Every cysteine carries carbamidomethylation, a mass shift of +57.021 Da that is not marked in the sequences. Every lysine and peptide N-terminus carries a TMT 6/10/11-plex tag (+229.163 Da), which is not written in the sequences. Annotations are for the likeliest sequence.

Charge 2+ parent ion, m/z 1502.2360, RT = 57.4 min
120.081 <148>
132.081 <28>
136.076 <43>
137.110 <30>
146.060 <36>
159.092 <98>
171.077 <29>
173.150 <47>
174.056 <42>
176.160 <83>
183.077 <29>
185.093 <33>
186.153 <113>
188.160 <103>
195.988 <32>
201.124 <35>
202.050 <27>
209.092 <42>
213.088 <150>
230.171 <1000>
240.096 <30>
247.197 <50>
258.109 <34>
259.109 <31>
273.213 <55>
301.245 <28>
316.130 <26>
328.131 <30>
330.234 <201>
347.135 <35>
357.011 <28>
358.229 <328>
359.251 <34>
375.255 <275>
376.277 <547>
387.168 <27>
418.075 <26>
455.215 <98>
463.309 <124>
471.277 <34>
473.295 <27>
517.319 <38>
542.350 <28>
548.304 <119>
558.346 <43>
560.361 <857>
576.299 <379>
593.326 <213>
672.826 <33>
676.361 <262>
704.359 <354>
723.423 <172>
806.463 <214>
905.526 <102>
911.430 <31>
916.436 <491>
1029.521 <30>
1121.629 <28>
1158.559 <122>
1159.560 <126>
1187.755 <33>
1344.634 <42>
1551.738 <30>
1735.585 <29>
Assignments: 120.081: Imm-F, 136.076: Imm-Y, 159.092: Imm-W, 185.093: internal-PS, 213.088: internal-PD, 230.171: whole tag, 240.096: internal-EQ-H2O, 258.109: internal-EQ, 316.130: internal-EW, 330.234: a1, 347.135: internal-W[+31.9898]Q, 358.229: b1, 359.251: y1-NH3, 376.277: y1, 387.168: internal-EWA, 455.215: internal-PDIE, 463.309: y2, 542.350: y3-H2O, 548.304: a2, 560.361: y3, 576.299: b2, 676.361: a3, 704.359: b3, 723.423: y4, 806.463: y5-CH4SO, 905.526: y6-CH4SO, 916.436: b5, 1029.521: b6, 1158.559: b7, 1159.560: b7 13C, 1344.634: b8
Peptide candidates:
* QW[+31.9898]QPDIEWAEQFSGAVM[+15.9949]YPSK [probable, 90%]
Mass error: +1.6 ppm
Explained intensity: 78%
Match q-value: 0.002
Protein: NADH dehydrogenase [ubiquinone] iron-sulfur protein 2, mitochondrial (Ndufs2, Q91WD5)
Protein positions: 36-56
Organism: Mus musculus
Order taken from the database: P4-D5, A9-M17

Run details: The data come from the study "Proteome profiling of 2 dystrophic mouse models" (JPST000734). The sample was obtained from Mus musculus. Recorded for this sample: strain: C57BL/6 background; material: tibialis anterior muscle; health: mixed: healthy and Duchenne muscular dystrophy models; time: 80 weeks of age; multiplexed genotypes: wild type, mdx, mdx52 (3 mice each); fraction: IEF fraction 27. Peptides were produced with trypsin as the protease. Tandem mass spectra were obtained on Q Exactive by means of HCD fragmentation.